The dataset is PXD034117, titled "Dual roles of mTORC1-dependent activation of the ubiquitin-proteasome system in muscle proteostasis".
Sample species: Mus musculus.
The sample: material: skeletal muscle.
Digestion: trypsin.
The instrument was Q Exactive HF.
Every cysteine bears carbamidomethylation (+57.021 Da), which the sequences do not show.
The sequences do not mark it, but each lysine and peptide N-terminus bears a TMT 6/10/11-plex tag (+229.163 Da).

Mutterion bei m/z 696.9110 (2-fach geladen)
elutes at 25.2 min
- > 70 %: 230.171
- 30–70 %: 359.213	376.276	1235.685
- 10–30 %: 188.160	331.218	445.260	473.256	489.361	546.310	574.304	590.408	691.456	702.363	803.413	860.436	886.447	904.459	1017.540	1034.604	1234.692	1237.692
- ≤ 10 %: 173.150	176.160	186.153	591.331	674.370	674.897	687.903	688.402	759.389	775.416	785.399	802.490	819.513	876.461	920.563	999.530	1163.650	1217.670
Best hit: ENTQTTIK
Posterior probability: 99%
Calculated mass: 1391.8026 Da
Precursor error: +3.5 ppm
Explained intensity: 79%
From protein: Heterogeneous nuclear ribonucleoprotein K (Hnrnpk, P61979)
Protein positions: 172-179
Peak assignments: 230.171 cleaved tag, 331.218 a(1), 359.213 b(1), 376.276 y(1), 445.260 a(2), 473.256 b(2), 489.361 y(2), 546.310 a(3), 574.304 b(3), 590.408 y(3), 674.370 a(4), 687.903 p-H2O++, 688.402 p-NH3++, 691.456 y(4), 702.363 b(4), 775.416 a(5), 785.399 b(5)-H2O, 802.490 y(5)-NH3, 803.413 b(5), 819.513 y(5), 876.461 a(6), 886.447 b(6)-H2O, 904.459 b(6), 920.563 y(6), 999.530 b(7)-H2O, 1017.540 b(7), 1034.604 y(7)